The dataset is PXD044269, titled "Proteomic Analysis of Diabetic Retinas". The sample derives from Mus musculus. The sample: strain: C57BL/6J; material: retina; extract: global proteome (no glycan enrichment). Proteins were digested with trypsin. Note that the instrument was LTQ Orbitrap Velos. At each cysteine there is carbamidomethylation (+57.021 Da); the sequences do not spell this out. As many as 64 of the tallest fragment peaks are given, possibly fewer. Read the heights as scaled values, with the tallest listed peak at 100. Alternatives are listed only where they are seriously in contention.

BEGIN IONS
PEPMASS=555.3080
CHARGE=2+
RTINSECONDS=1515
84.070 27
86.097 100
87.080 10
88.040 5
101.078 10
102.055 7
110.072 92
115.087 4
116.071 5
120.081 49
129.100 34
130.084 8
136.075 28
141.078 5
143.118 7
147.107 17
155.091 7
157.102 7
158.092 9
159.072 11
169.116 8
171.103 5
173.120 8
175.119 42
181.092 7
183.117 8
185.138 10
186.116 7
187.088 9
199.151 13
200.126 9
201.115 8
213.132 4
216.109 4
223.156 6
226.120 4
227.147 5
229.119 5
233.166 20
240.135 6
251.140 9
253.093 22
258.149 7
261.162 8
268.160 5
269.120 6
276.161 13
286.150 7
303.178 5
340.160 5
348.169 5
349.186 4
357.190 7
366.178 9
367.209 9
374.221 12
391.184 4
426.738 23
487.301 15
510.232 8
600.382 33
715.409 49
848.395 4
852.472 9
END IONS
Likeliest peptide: GSLHDLLAQR
Estimated probability: 99%
Not ruled out: none in contention
Modified residues: none; Precursor error: +2.3 ppm; Intensity explained: 51%; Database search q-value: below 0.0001; Protein: Retinal guanylyl cyclase 1 (Gucy2e, P52785); Location: 628-637; Taxon: Mus musculus; Neutral mass: 1108.601 Da; Stretches of unproven order: G1-L3
Fragment annotation:
m/z 175.119: y1
m/z 303.178: y2
m/z 374.221: y3
m/z 487.301: y4
m/z 600.382: y5
m/z 715.409: y6
m/z 852.472: y7
m/z 426.738: y7(2+)
m/z 258.149: b3
m/z 510.232: b5
m/z 158.092: y1-NH3
m/z 286.150: y2-NH3
m/z 357.190: y3-NH3
m/z 240.135: b3-H2O
m/z 229.119: DL internal
m/z 253.093: HD internal
m/z 366.178: LHD internal
m/z 86.097: imm. L/I
m/z 88.040: imm. D
m/z 110.072: imm. H